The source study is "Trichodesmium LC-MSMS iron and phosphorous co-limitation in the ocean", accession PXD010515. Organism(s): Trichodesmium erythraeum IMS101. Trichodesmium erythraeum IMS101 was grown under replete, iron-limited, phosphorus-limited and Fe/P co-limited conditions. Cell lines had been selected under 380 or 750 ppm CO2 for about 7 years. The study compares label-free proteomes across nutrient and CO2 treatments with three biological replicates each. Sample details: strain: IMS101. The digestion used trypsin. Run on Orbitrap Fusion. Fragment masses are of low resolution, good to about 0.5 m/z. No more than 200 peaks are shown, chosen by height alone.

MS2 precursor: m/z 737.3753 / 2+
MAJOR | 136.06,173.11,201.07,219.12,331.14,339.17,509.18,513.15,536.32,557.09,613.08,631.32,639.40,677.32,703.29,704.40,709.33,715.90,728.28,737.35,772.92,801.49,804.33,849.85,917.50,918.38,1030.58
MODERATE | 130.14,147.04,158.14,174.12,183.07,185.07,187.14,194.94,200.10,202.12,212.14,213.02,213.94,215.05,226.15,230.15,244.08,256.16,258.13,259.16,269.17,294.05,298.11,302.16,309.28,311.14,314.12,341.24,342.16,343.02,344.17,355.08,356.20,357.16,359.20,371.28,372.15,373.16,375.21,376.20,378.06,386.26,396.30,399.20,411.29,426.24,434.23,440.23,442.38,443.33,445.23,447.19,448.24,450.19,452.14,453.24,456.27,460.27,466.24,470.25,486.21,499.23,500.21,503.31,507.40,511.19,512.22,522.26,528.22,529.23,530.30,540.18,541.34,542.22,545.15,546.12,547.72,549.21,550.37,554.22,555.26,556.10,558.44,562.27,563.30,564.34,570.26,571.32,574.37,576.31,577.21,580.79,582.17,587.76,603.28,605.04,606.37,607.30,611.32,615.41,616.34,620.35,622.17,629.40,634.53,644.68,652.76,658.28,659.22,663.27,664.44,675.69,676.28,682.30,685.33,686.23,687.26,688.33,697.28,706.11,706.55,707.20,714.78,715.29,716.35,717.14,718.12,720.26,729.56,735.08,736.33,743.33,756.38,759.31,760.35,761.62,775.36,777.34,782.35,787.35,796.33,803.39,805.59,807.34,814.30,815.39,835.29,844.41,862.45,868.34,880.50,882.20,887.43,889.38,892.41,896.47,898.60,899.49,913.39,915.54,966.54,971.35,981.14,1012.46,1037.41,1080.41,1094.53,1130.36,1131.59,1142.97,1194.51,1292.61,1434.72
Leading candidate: AEENILTQDEAIK
Conf.: 99%
Runners-up: nothing close
Elemental formula: C62H104N16O25; Theoretical neutral mass: 1472.7359 Da; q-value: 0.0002; Source protein: Polynucleotide adenylyltransferase region (Tery_1064, Q116Z1); Location: 396-408; Species: Trichodesmium erythraeum; Observed mass: 1472.736 Da; Residues whose order the peaks leave open: A1-E2, E3-N4, Q8-D9, A11-I12
Fragment matches:
* 147.04 = y1
* 173.11 = a2
* 183.07 = b2-H2O
* 201.07 = b2
* 302.16 = a3
* 314.12 = y3-NH3
* 331.14 = y3
* 460.27 = y4
* 529.23 = a5
* 540.18 = b5-NH3
* 557.09 = b5
* 685.33 = y6-H2O
* 703.29 = y6
* 704.40 = y6+i
* 728.28 = parent-H2O²⁺
* 787.35 = y7-NH3
* 804.33 = y7
* 917.50 = y8
* 918.38 = y8+i
* 1030.58 = y9